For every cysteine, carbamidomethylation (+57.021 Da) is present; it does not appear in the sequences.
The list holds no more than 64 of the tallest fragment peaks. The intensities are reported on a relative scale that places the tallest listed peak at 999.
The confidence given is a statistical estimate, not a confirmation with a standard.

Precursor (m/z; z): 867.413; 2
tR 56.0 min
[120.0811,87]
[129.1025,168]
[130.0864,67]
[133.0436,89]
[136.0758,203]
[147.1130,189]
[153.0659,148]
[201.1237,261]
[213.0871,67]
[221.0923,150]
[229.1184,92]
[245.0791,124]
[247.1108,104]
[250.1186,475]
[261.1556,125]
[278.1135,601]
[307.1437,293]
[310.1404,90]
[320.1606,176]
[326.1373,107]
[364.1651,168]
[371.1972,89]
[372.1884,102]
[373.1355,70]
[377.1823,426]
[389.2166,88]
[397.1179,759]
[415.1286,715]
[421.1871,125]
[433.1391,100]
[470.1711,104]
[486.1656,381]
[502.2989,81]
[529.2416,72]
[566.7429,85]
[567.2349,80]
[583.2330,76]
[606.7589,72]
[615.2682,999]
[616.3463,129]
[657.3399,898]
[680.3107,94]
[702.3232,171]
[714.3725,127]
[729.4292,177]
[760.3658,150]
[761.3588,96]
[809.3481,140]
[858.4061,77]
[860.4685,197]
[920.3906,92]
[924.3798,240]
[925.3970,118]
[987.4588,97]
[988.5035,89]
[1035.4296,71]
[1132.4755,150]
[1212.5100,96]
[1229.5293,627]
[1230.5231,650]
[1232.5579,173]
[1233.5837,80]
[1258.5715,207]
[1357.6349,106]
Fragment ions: none made
Sequence: no peptide assigned

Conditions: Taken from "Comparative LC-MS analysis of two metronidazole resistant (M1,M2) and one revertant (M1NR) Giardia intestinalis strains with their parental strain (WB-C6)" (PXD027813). Sample source (organism): Giardia lamblia ATCC 50803. Conditions of this sample: material: trophozoite cells; medium: TYI-S-33; strain: WB-C6; genotype: parental, metronidazole sensitive. Proteins were subjected to digestion with trypsin. The instrument was Q Exactive Plus, and the fragmentation method was HCD.